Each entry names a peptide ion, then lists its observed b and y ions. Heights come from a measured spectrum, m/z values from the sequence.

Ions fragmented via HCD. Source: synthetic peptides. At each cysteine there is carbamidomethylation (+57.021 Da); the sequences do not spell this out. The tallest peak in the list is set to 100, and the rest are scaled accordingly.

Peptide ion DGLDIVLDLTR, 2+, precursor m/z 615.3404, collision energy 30
173.056[8][b2] 175.119[5][y1] 276.167[4][y2]
286.140[27][b3] 389.251[13][y3] 401.167[64][b4]
504.278[25][y4] 514.251[12][b5] 613.319[7][b6]
617.362[66][y5] 716.430[100][y6] 829.514[34][y7]
944.541[64][y8]

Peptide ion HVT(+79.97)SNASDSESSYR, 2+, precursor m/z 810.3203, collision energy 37
175.119[13][y1] 237.135[100][b2] 338.182[4][y2]
418.149[2][b3] 425.214[2][y3] 512.246[17][y4]
641.289[4][y5] 728.321[40][y6] 843.348[9][y7]
930.380[16][y8] 1001.417[16][y9] 1115.460[14][y10]
1202.492[36][y11]

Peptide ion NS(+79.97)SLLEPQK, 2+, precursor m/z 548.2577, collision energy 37
147.113[13][y1] 275.171[8][y2] 282.049[6][b2]
372.224[100][y3] 482.165[1][b4] 501.267[14][y4]
614.351[23][y5] 727.435[10][y6] 814.467[5][y7]

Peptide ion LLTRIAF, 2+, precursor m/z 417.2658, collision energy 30
166.086[24][y1] 227.175[11][b2] 237.123[3][y2]
484.324[5][b4] 506.309[4][y4] 597.408[3][b5]
607.356[100][y5] 720.440[56][y6]

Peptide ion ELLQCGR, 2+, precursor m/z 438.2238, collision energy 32
175.119[10][y1] 232.140[20][y2] 243.134[20][b2]
260.618[4][y4^2] 317.160[6][y5^2] 392.171[78][y3]
520.230[100][y4] 633.314[98][y5] 746.398[4][y6]

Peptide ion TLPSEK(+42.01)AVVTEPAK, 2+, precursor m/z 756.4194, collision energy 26
147.113[1][y1] 215.139[3][b2] 315.203[6][y3]
444.245[1][y4] 545.293[3][y5] 644.361[4][y6]
649.354[100][y12^2] 705.896[1][y13^2] 743.430[3][y7]
814.467[4][y8] 984.572[3][y9] 1113.615[2][y10]
1200.647[3][y11] 1297.700[12][y12]

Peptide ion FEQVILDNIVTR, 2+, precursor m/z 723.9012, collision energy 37
175.119[33][y1] 276.167[9][y2] 277.118[45][b2]
375.235[11][y3] 405.177[55][b3] 488.319[7][y4]
504.245[12][b4] 602.362[65][y5] 717.389[45][y6]
830.473[85][y7] 943.557[100][y8] 1042.625[45][y9]
1170.684[18][y10]

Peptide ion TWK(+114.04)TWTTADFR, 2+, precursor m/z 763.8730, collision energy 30
175.119[11][y1] 288.134[18][b2] 322.187[58][y2]
437.214[6][y3] 508.251[8][y4] 530.272[46][b3]
609.299[17][y5] 620.309[27][y9^2] 631.320[8][b4]
710.347[39][y6] 713.349[6][y10^2] 817.399[5][b5]
896.426[54][y7] 918.447[10][b6] 997.474[100][y8]
1239.612[42][y9]

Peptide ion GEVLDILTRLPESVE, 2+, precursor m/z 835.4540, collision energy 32
187.071[16][b2] 286.140[45][b3] 399.224[14][b4]
514.251[28][b5] 627.335[25][b6] 740.419[8][b7]
829.441[41][y7] 841.467[8][b8] 930.489[100][y8]
1043.573[80][y9] 1156.657[25][y10] 1271.684[31][y11]
1384.768[9][y12]

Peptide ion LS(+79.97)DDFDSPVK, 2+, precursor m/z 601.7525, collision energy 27
147.113[91][y1] 246.181[15][y2] 281.090[25][b2]
343.234[48][y3] 430.266[100][y4] 545.293[62][y5]
692.361[71][y6] 807.388[65][y7] 922.415[62][y8]
1089.414[57][y9]